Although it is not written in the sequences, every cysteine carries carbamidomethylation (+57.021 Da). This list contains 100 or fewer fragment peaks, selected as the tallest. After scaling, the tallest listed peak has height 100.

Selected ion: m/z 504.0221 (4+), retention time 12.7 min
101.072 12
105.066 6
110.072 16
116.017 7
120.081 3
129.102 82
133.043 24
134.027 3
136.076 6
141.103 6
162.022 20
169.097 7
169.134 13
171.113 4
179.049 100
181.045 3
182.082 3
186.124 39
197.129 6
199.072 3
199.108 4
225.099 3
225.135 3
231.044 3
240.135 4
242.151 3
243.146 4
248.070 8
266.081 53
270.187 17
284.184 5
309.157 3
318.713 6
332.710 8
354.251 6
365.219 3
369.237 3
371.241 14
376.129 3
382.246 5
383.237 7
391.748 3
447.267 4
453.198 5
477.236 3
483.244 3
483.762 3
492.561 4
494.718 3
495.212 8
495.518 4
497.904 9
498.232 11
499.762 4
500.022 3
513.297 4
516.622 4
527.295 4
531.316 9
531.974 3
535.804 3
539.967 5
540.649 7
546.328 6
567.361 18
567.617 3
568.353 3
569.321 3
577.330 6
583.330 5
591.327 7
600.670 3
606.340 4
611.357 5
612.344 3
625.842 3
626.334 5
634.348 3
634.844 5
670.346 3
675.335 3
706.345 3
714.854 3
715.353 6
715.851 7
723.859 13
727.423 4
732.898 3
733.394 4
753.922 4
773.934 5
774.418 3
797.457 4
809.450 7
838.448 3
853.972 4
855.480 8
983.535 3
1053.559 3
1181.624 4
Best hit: GKGKPVPTQGSRKGGALQSC
Match probability: 99%
Modified residues: only the fixed ones
Calculated monoisotopic mass: 2012.0585 Da
Error: +0.4 ppm
Cleavages seen: 11 of 19
Observed mass: 2012.059 Da
Peptide ends: one end was not made by the enzyme
Order not fixed by the main ion series: G1-K2, P5-V6, G10-A16
Labelled peaks: 101.07 -> immonium Q; 133.04 -> immonium C(cam); 169.10 -> b2-NH3; 179.05 -> y1; 186.12 -> b2; 225.14 -> b3-H2O; 242.15 -> int(GAL); 243.15 -> b3; 248.07 -> y2-H2O; 266.08 -> y2; 284.18 -> b6(2+); 332.71 -> b7(2+); 371.24 -> b4; 376.13 -> y3-H2O; 382.25 -> int(GKPV); 383.24 -> b8(2+); 447.27 -> b9(2+); 499.76 -> p-NH3(4+); 540.65 -> b17(3+); 567.36 -> b6; 583.33 -> b18(3+); 612.34 -> b19(3+); 675.34 -> y13(2+); 714.85 -> y14-H2O(2+); 715.35 -> y14-NH3(2+); 715.85 -> y14-NH3(2+) 13C; 723.86 -> y14(2+); 753.92 -> b16(2+)

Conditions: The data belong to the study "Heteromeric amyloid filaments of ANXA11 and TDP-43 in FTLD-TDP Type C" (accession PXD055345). The material is from Homo sapiens. Experimental condition: material: prefrontal cortex, sarkosyl-insoluble filament extract; clinical group: FTLD-TDP type C; extract: sarkosyl-insoluble, chymotrypsin digest; fraction: 1. Digestion: chymotrypsin. Fragmentation: HCD; instrument: Q Exactive Plus.